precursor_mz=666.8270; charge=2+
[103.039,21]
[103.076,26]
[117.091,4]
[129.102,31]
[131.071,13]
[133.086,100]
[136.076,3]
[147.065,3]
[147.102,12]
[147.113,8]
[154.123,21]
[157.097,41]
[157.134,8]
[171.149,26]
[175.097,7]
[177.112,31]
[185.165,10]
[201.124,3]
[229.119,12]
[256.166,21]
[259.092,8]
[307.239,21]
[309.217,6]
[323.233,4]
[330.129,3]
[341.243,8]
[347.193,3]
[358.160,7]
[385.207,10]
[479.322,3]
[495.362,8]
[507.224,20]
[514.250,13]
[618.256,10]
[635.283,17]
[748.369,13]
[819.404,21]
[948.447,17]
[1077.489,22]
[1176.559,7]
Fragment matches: 147.113 [y1] | 347.193 [y3] | 507.224 [y4] | 635.283 [y5] | 748.369 [y6] | 819.404 [y7] | 948.447 [y8] | 1077.489 [y9] | 1176.559 [y10] | 157.097 [b1] | 256.166 [b2] | 385.207 [b3] | 514.250 [b4] | 618.256 [y5-NH3] | 129.102 [a1] | 201.124 [internal VE-CO] | 229.119 [internal VE] | 259.092 [internal EE] | 330.129 [internal EEA] | 358.160 [internal VEE]
Proposed sequence: [Carbamyl]-LVEEAIQC[Carbamidomethyl]AEK
Estimated probability: 90%
Alternative assignments: none
Mods: carbamylation on the N-terminus and carbamidomethylation on C8 | Calculated monoisotopic mass: 1331.6391 Da | Error: +0.2 ppm | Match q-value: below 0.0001 | Measured neutral mass: 1331.639 Da | Residues whose order the peaks leave open: A9-E10

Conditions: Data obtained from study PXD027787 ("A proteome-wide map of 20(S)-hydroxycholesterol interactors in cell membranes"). Organism(s): Mus musculus. The sample: strain: NIH3T3; material: cell lysate; extract: biotinylated 20(S)-hydroxycholesterol probe pulldown. Peptides were generated by digestion with trypsin. Tandem mass spectra were obtained by HCD.